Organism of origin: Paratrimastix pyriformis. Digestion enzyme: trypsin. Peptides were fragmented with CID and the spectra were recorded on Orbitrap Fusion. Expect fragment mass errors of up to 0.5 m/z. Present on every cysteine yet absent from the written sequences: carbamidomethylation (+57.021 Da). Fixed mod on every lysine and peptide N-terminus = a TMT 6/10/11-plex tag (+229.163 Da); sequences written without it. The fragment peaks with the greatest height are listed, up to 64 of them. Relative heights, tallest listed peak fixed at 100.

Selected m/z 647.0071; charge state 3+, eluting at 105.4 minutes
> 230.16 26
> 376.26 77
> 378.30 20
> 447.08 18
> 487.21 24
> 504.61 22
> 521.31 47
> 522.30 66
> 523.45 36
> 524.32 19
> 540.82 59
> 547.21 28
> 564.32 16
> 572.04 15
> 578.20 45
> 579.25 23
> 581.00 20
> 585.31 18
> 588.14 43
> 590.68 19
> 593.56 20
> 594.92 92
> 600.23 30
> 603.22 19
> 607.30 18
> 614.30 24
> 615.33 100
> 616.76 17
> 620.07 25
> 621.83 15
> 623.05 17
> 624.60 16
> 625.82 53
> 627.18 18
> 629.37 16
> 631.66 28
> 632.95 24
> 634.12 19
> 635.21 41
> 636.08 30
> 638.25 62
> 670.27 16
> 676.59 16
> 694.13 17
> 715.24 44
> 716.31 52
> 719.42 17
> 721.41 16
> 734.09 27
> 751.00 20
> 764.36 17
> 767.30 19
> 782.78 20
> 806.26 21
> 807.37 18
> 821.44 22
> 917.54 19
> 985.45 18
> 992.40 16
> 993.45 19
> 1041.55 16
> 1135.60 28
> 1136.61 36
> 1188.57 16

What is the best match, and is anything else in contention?
GNYSLGYGFVEM[+15.9949]K
How sure: 0.99

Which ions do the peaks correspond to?
376.26 is y1 | 588.14 is y8++ | 564.32 is b3 | 764.36 is b5 | 821.44 is b6 | 1041.55 is b8 | 521.31 is b8++ | 1188.57 is b9 | 594.92 is b9++ | 547.21 is b3-NH3

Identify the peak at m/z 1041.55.
The signal at m/z 1041.55 corresponds to b8, namely the first 8 residues (GNYSLGYG), charge 1+.

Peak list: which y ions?
y1 and y8.